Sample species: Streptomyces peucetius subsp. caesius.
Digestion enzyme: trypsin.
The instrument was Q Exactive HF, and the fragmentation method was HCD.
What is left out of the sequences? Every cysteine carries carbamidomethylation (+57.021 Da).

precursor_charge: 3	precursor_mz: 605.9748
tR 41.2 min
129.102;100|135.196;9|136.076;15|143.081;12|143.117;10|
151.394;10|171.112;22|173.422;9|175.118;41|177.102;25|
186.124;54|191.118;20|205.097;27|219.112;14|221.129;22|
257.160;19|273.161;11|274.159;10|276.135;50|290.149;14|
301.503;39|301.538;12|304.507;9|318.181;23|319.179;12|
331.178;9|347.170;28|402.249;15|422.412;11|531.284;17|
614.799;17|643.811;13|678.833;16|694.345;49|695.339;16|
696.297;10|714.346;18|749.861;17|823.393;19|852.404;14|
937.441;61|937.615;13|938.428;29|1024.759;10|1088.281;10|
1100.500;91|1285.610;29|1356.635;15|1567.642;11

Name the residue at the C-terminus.
R, that is, arginine.

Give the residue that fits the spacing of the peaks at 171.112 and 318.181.
Difference 147.069, in line with phenylalanine (F) (residue mass 147.068).

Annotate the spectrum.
{"175.118": "y1+ +R", "402.249": "y3+ +NL", "694.345": "y5+ +YE", "823.393": "y6+ +E", "937.441": "y7+ +N", "1100.500": "y8+ +Y", "614.799": "y9++ +K", "1356.635": "y11+ +AG", "678.833": "y11++", "714.346": "y12++ +A", "749.861": "y13++ +A", "171.112": "b2+ +IG", "318.181": "b3+ +F", "531.284": "b6+ +AAA", "1285.610": "b12+", "143.117": "a2+", "143.081": "internal AA", "177.102": "internal GF-CO", "186.124": "internal GK", "191.118": "internal FA-CO", "205.097": "internal GF", "219.112": "internal FA", "257.160": "internal AGK", "276.135": "internal GFA", "290.149": "internal FAA", "347.170": "internal GFAA", "136.076": "imm Y"}

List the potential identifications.
  IGFAAAGKYNEYENLR: 99%

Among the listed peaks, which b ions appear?
b2, b3, b6 and b12.